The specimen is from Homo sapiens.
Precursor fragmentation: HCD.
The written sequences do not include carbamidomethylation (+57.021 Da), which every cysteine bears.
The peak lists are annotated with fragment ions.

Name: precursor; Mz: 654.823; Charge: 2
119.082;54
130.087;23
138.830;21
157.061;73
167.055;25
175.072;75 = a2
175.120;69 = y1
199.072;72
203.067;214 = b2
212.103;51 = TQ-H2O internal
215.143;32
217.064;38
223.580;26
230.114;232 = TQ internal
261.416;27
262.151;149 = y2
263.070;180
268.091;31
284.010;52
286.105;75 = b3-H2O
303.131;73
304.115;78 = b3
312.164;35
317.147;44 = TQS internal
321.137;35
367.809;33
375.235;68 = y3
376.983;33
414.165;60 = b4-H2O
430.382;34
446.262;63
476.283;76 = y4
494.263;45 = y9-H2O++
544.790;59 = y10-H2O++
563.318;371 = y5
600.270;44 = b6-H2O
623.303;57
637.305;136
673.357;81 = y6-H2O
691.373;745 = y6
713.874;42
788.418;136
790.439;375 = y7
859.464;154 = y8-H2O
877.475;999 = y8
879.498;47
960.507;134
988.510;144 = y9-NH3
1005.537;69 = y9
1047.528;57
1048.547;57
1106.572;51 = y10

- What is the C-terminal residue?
  Arginine, R.

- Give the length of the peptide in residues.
  The peptide has 12 residues.

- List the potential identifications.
  SDTQSVQSTISR (0.99)

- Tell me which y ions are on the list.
  y1, y2, y3, y4, y5, y6, y7, y8, y9 and y10.

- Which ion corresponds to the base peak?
  The peak at m/z 877.475 is assigned to y8, which represents the last 8 residues (SVQSTISR), charge 1+.

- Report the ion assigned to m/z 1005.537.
  m/z 1005.537 corresponds to y9, i.e. the last 9 residues (QSVQSTISR), charge 1+.